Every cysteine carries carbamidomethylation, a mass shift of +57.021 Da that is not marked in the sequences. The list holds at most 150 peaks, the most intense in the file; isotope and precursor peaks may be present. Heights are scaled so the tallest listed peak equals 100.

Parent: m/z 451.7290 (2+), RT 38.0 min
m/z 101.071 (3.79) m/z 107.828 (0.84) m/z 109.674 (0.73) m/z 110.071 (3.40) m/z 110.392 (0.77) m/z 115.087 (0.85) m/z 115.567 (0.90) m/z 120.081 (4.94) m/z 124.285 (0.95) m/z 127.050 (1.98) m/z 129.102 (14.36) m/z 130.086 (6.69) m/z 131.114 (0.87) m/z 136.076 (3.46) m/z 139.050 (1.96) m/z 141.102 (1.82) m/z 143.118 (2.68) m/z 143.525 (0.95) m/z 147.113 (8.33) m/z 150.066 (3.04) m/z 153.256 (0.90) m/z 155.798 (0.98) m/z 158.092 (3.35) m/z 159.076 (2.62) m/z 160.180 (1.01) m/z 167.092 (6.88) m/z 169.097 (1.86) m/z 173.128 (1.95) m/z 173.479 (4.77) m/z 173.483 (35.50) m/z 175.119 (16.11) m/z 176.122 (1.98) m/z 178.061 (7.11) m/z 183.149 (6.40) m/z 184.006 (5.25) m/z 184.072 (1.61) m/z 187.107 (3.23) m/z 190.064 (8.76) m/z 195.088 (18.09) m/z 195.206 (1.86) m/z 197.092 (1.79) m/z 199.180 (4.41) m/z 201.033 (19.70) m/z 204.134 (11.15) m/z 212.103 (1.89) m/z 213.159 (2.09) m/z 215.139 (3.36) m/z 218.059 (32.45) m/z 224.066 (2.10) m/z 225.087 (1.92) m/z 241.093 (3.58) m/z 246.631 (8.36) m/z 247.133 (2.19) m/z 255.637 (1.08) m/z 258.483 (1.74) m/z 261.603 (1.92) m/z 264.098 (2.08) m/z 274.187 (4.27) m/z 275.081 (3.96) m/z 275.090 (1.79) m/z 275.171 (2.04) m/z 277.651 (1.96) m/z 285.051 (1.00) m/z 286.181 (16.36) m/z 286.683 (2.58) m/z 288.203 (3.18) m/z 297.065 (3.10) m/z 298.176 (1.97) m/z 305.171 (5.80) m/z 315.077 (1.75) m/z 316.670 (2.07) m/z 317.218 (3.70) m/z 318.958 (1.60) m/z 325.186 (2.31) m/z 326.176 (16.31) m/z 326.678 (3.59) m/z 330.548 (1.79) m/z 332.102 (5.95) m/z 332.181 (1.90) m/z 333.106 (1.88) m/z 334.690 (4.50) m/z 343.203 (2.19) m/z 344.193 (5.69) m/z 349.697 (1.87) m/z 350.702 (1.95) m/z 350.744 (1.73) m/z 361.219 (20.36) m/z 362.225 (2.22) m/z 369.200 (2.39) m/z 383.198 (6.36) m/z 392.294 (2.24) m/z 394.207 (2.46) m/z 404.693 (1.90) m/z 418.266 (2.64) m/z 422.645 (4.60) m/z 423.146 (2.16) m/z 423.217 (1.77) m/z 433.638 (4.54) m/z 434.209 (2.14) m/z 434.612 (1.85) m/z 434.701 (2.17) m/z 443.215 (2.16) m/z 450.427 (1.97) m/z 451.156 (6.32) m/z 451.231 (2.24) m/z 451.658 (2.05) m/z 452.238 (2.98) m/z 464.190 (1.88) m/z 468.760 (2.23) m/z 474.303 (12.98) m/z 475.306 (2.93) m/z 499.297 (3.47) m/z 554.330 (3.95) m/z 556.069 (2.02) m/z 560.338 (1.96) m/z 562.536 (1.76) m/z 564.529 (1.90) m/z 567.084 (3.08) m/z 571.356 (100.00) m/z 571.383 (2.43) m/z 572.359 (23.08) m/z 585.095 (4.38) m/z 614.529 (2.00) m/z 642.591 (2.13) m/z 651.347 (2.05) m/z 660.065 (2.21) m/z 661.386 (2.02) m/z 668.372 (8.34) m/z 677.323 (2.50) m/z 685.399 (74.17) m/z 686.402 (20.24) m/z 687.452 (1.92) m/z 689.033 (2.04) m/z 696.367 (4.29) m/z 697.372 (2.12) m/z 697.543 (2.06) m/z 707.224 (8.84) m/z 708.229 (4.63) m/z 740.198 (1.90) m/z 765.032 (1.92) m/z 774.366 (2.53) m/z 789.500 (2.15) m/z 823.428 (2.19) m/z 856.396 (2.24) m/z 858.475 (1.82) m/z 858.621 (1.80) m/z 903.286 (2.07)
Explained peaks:
* 175.12 = y1
* 274.19 = y2
* 361.22 = y3
* 474.30 = y4
* 571.36 = y5
* 286.18 = y5 2+
* 685.40 = y6
* 343.20 = y6 2+
* 423.22 = y7 2+
* 218.06 = b2
* 332.10 = b3
* 158.09 = y1-NH3
* 344.19 = y3-NH3
* 554.33 = y5-NH3
* 668.37 = y6-NH3
* 334.69 = y6-NH3 2+
* 315.08 = b3-NH3
* 190.06 = a2
* 443.22 = precursor-NH3 2+
* 169.10 = int SV-H2O
* 187.11 = int SV
* 212.10 = int NP
* 275.08 = int CN
* 298.18 = int PIS
* 325.19 = int NPI
* 176.12 = y1 M+1
* 286.68 = y5 2+ M+1
* 333.11 = b3 M+1
* 362.23 = y3 M+1
* 475.31 = y4 M+1
* 572.36 = y5 M+1
* 686.40 = y6 M+1
Peptide call: GCNPISVR
Confidence: 0.99
Other contenders: nothing close
Modified residues: only the fixed ones; Calculated monoisotopic mass: 901.4440 Da; Precursor mass error: -0.6 ppm; Share of listed intensity explained: 49%; Bonds covered: 7 of 7; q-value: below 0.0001; Organism: Chlamydomonas reinhardtii

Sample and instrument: Derived from Chlamydomonas reinhardtii. Sample details: material: soluble secretome of mating gametes; extract: SDS-PAGE gel slice, tryptic digest. Proteins were cut into peptides with trypsin. Acquisition: HCD on Orbitrap Fusion.